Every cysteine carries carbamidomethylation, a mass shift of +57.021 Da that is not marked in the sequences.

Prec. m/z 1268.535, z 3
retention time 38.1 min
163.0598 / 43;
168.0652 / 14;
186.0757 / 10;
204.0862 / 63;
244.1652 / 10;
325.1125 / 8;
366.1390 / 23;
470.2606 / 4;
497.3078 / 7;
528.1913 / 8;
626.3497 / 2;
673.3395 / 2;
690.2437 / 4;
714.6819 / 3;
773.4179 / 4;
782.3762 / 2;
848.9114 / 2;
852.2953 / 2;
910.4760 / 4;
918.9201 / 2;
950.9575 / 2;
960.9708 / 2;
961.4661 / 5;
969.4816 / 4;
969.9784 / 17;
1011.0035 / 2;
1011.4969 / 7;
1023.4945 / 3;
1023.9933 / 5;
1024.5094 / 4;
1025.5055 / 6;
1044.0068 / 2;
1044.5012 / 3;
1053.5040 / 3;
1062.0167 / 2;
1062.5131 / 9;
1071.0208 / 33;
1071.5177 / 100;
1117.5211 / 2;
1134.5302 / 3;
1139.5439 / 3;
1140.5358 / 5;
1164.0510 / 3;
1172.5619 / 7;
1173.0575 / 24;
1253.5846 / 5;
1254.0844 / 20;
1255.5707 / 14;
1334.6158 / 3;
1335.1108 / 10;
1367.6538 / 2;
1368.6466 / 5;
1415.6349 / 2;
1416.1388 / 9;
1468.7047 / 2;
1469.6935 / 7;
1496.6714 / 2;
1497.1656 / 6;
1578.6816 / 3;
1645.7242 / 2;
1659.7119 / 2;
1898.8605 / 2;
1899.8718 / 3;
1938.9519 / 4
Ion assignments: y2 (244.1652), y5 (497.3078), y6 (626.3497), y7 (773.4179), y8 (910.4760), y10 (1139.5439), y12 (1367.6538), y13 (1468.7047), b4 (470.2606), ox HexNAc-2H2O (168.0652), ox HexNAc-H2O (186.0757), ox HexNAc (204.0862), ox HexHexNAc (366.1390), ox Hex2HexNAc (528.1913), Y0 2+ (969.4816), Y1 2+ (1071.0208), Y2 2+ (1172.5619), Y3 2+ (1253.5846), Y4 2+ (1334.6158), Y5 2+ (1415.6349), Y0 2+ 13C (969.9784), Y1 2+ 13C (1071.5177), Y2 2+ 13C (1173.0575), Y3 2+ 13C (1254.0844), Y4 2+ 13C (1335.1108), y12 13C (1368.6466), Y5 2+ 13C (1416.1388)
Leading candidate: LEN(HexNAc2Hex9)LTLDDNHFEGPVPK selected as M+1 (prob. 90%)
Formula: C156H248N24O84
Matched intensity: 69%
Cleavages seen: 8 of 16
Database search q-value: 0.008
Order not shown by the fragments: L1-L4, L6-D7, D8-N9, G13-V15, P16-K17

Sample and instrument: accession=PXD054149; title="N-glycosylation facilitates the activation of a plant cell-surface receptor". The sample is from Arabidopsis thaliana. Sample details: material: seedlings, MIK2-HA gel band; genotype: 35S::MIK2-HA overexpression; time: 2 weeks; medium: 1/2 MS plates; extract: anti-HA immunoprecipitation, in-gel trypsin digest. Peptides were generated by digestion with trypsin. Measured on Orbitrap Fusion Lumos (HCD).